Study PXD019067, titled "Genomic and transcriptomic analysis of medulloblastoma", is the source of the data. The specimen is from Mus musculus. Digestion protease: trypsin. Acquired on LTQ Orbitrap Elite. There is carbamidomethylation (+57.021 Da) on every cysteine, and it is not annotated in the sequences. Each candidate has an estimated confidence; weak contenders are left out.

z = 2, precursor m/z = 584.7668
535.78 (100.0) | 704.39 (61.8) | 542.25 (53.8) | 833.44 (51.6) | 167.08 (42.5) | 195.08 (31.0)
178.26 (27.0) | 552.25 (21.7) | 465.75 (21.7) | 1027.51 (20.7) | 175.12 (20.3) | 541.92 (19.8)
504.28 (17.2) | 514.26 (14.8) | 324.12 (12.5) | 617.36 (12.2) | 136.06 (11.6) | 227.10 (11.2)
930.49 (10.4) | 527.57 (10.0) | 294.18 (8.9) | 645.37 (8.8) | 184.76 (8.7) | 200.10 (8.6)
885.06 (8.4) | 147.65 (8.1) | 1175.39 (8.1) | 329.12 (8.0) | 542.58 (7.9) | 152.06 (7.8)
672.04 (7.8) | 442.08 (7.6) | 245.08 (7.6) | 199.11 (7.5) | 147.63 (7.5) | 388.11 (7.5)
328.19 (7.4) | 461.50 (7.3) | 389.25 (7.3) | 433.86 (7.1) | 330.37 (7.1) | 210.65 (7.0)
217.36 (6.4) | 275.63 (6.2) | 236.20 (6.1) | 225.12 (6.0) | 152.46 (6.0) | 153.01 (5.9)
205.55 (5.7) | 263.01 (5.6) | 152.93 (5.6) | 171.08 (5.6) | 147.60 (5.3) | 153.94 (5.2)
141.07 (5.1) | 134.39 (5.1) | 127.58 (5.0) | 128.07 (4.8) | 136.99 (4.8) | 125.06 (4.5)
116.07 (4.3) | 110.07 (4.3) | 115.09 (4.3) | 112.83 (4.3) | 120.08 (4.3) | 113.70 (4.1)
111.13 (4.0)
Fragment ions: 175.12 -> y1 +R, 389.25 -> y3 +LT, 504.28 -> y4 +D, 617.36 -> y5 +L, 704.39 -> y6 +S, 833.44 -> y7 +E, 930.49 -> y8 +P, 465.75 -> y8²⁺, 141.07 -> b2-H3PO4, 535.78 -> precursor-H3PO4²⁺, 542.25 -> int(PESLD)
Proposed peptide: AS(ph)PESLDLTR
Posterior probability: 0.99
Modifications: phosphorylation on S2; Theoretical neutral mass: 1167.5173 Da; Matched intensity: 41%; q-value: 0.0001; Source protein: Prospero homeobox protein 1 (Prox1, P48437); Observed mass: 1167.519 Da